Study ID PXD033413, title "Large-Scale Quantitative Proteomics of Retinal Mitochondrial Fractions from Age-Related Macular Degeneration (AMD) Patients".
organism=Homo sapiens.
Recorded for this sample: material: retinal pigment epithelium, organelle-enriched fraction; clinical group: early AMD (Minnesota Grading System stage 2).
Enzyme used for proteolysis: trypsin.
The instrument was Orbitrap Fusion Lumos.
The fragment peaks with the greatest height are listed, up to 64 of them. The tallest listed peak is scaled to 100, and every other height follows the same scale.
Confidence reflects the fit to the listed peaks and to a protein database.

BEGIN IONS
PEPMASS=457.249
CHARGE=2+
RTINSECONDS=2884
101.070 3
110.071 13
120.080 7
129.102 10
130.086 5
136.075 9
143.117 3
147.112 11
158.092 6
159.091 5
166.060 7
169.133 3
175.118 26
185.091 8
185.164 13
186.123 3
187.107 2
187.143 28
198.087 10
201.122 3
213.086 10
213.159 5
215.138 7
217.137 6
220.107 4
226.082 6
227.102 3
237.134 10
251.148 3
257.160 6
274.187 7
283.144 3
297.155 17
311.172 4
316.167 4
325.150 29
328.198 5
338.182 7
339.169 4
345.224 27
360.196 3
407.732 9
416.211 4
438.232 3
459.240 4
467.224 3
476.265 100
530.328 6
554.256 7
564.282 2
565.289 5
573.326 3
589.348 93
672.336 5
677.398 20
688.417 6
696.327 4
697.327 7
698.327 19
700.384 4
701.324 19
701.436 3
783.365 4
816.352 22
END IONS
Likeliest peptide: [Gln->pyro-Glu]-QNLVIMGR (80%); else [Gln->pyro-Glu]-QNLVMIGR (15%)
The order of two neighbouring residues is in doubt.
Precursor neutral mass: 912.483 Da
Fragment assignments (first sequence):
ion	m/z
y4	476.265
y1	175.118
a2	198.087
y6	688.417
b2	226.082
y1-NH3	158.092
a3	311.172
b3	339.169
y4-NH3	459.240
imm(Q)	101.070
b4	438.232